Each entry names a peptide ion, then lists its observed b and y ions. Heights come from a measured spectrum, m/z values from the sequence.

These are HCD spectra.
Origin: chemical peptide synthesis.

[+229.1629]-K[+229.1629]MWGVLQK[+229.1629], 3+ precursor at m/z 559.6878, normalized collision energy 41
294.218 34 b1++
359.738 33 b2++
376.276 59 y1+
452.778 29 b3++
481.288 100 b4++
504.334 57 y2+
530.823 46 b5++
587.365 10 b6++
587.428 19 b1+
617.418 54 y3+
651.394 10 b7++
716.487 10 y4+
718.469 15 b2+
773.508 36 y5+
904.548 13 b3+
959.588 15 y6+
961.569 28 b4+
1060.638 15 b5+
1090.628 12 y7+
1173.722 6 b6+
1301.780 1 b7+

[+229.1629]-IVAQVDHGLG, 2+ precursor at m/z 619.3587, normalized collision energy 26
246.145 1 y3+
343.254 9 b1+
383.204 18 y4+
442.323 4 b2+
496.790 55 b7++
498.231 7 y5+
513.360 4 b3+
525.301 100 b8++
581.843 61 b9++
641.418 14 b4+
740.487 12 b5+
855.514 59 b6+
895.463 4 y9+
992.573 4 b7+

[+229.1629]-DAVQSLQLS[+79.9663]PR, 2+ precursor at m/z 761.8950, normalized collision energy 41
175.119 60 y1+
272.172 100 y2+
345.197 75 b1+
416.234 62 b2+
515.303 62 b3+
643.361 47 b4+
730.393 50 b5+
843.477 21 b6+
971.536 21 b7+

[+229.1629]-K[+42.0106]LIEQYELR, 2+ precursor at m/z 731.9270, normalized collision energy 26
175.119 41 y1+
288.203 100 y2+
378.247 3 b4++
400.276 53 b1+
417.246 3 y3+
442.276 4 b5++
513.360 21 b2+
523.808 6 b6++
580.309 4 y4+
588.329 5 b7++
626.444 22 b3+
708.367 27 y5+
755.486 34 b4+
837.410 12 y6+
883.545 18 b5+
1046.608 9 b6+
1063.578 23 y8+
1175.651 43 b7+
1288.735 10 b8+

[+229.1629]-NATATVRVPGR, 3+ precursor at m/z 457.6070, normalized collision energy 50
165.100 3 y3++
175.119 92 y1+
232.140 12 y2+
292.685 1 y5++
329.193 74 y3+
342.219 3 y6++
344.213 100 b1+
415.250 74 b2+
428.262 44 y4+
472.280 22 b7++
478.785 1 y9++
516.298 62 b3+
584.363 2 y5+
587.335 34 b4+
688.383 15 b5+
787.451 3 b6+

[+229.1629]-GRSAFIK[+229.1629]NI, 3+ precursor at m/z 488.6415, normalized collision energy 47
132.102 19 y1+
222.150 100 b2++
246.145 19 y2+
265.666 28 b3++
287.192 81 b1+
301.185 28 b4++
374.719 62 b5++
431.261 41 b6++
443.293 22 b2+
530.325 9 b3+
601.362 38 b4+
603.403 88 y3+
716.487 22 y4+
748.430 62 b5+
861.514 66 b6+

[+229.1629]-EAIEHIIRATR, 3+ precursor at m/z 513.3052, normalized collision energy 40
175.119 42 y1+
252.156 2 y4++
276.167 5 y2+
308.698 3 y5++
347.204 14 y3+
359.213 17 b1+
365.240 7 y6++
405.221 44 b5++
430.250 43 b2+
433.770 38 y7++
461.763 5 b6++
498.291 5 y8++
503.305 4 y4+
543.334 43 b3+
554.833 5 y9++
590.352 18 y10++
596.356 4 b8++
616.389 6 y5+
631.875 1 b9++
672.377 100 b4+
682.398 10 b10++
729.473 5 y6+
809.435 13 b5+
866.532 3 y7+
995.574 3 y8+

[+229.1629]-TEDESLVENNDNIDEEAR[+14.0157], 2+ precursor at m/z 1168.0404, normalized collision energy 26
189.135 32 y1+
260.172 62 y2+
331.218 20 b1+
389.214 22 y3+
460.260 26 b2+
518.257 79 y4+
575.287 100 b3+
633.284 12 y5+
704.330 31 b4+
791.362 24 b5+
860.411 61 y7+
904.446 44 b6+
975.438 6 y8+
1003.515 51 b7+
1089.481 6 y9+
1132.557 23 b8+
1203.524 22 y10+
1246.600 7 b9+
1332.566 22 y11+
1360.643 6 b10+
1431.635 14 y12+
1475.670 20 b11+
1631.751 9 y14+
1760.793 8 y15+

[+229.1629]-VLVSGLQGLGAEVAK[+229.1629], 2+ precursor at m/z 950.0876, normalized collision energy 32
329.239 81 b1+
376.276 60 y1+
442.323 96 b2+
447.313 54 y2+
541.391 100 b3+
546.381 37 y3+
551.327 1 y9++
628.423 43 b4+
675.424 22 y4+
685.445 30 b5+
746.461 14 y5+
785.972 2 y14++
798.529 41 b6+
803.482 62 y6+
916.567 16 y7+
926.587 45 b7+
973.588 54 y8+
983.609 22 b8+
1096.693 26 b9+
1101.646 27 y9+
1153.714 9 b10+
1214.731 10 y10+
1224.751 9 b11+
1271.752 24 y11+
1353.794 14 b12+
1358.784 51 y12+
1452.862 10 b13+
1457.853 21 y13+
1523.899 10 b14+
1570.937 23 y14+

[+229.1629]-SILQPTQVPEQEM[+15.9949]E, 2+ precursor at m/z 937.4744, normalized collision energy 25
295.096 12 y2+
317.202 1 b1+
424.138 5 y3+
430.286 4 b2+
543.370 10 b3+
552.197 5 y4+
671.429 44 b4+
778.292 100 y6+
869.529 5 b6+
877.361 11 y7+
997.588 24 b7+
1096.656 80 b8+
1203.520 8 y10+
1322.752 3 b10+
1450.810 2 b11+
1579.853 1 b12+